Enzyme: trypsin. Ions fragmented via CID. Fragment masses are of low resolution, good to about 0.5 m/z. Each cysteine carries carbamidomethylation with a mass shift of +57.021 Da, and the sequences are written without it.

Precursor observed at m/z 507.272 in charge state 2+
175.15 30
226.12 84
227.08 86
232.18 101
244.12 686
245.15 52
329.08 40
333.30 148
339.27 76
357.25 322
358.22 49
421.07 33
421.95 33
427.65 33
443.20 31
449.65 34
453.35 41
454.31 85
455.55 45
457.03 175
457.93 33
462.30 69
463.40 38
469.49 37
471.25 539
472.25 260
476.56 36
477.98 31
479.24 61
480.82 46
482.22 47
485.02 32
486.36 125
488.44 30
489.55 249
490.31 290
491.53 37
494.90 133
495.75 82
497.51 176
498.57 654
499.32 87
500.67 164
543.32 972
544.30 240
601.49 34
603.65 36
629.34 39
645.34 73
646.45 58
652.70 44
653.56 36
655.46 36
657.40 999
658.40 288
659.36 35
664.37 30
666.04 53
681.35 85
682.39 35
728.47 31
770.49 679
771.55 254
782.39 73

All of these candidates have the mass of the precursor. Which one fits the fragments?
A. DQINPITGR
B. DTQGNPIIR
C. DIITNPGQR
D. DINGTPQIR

Best fit: A

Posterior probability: 99%
Annotation: 175.15 is y(1), 226.12 is b(2)-H2O, 227.08 is b(2)-NH3, 232.18 is y(2), 244.12 is b(2), 333.30 is y(3), 339.27 is b(3)-H2O, 357.25 is b(3), 358.22 is b(3) isotope, 454.31 is b(4)-NH3, 471.25 is b(4), 498.57 is precursor-H2O++, 543.32 is y(5), 544.30 is y(5) isotope, 657.40 is y(6), 658.40 is y(6) isotope, 664.37 is b(6)-NH3, 681.35 is b(6), 682.39 is b(6) isotope, 770.49 is y(7), 771.55 is y(7) isotope, 782.39 is b(7)